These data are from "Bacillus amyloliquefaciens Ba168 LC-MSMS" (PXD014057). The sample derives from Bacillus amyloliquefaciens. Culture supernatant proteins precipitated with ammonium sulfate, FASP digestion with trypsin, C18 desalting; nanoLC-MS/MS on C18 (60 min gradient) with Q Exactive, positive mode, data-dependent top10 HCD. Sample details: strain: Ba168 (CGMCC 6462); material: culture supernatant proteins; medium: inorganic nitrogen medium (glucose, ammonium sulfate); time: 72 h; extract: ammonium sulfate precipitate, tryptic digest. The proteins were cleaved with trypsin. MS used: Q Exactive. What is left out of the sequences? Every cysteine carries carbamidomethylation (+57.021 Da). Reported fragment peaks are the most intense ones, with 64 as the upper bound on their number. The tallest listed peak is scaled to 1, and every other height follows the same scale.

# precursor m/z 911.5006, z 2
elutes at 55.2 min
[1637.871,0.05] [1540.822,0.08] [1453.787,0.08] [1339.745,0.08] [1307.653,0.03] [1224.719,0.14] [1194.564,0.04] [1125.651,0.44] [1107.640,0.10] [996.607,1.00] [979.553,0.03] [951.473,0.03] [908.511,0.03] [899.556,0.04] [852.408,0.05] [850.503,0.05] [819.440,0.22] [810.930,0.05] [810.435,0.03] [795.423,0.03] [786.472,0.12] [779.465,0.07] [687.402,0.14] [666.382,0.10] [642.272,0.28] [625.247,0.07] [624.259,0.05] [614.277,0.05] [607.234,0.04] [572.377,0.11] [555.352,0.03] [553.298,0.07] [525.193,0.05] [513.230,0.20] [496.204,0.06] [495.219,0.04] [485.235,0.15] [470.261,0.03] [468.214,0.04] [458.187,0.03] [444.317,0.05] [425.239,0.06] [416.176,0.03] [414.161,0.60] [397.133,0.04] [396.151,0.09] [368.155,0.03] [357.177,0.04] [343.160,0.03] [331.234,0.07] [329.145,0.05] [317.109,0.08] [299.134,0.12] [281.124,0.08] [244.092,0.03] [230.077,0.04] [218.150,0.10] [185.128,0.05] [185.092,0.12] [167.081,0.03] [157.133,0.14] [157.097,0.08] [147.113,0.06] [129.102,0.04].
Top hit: AIPSNDVEPIVDQLLAK
Assignment confidence: high
Chemical formula: C81H136N20O27
Precursor error: -1.0 ppm
Observed mass: 1820.987 Da
Order not shown by the fragments: A1-I2
Assigned peaks:
  129.102 y1-18
  147.113 y1
  157.097 PS-28 internal
  157.133 a2
  167.081 PS-18 internal
  185.092 PS internal
  185.128 b2
  218.150 y2
  230.077 ND internal
  244.092 DQ internal
  281.124 PSN-18 internal
  299.134 PSN internal
  317.109 SND internal
  329.145 NDV internal
  331.234 y3
  343.160 VDQ internal
  357.177 DQL internal
  414.161 PSND internal
  416.176 SNDV internal
  425.239 PIVD internal
  444.317 y4
  458.187 NDVE internal
  470.261 DQLL internal
  513.230 PSNDV internal
  553.298 PIVDQ internal
  555.352 y5-17
  572.377 y5
  642.272 PSNDVE internal
  666.382 PIVDQL internal
  687.402 y6
  786.472 y7
  810.435 y15-18^2
  810.930 y15-17^2
  819.440 y15^2
  899.556 y8
  996.607 y9
  1107.640 y10-18
  1125.651 y10
  1224.719 y11
  1339.745 y12
  1453.787 y13
  1540.822 y14
  1637.871 y15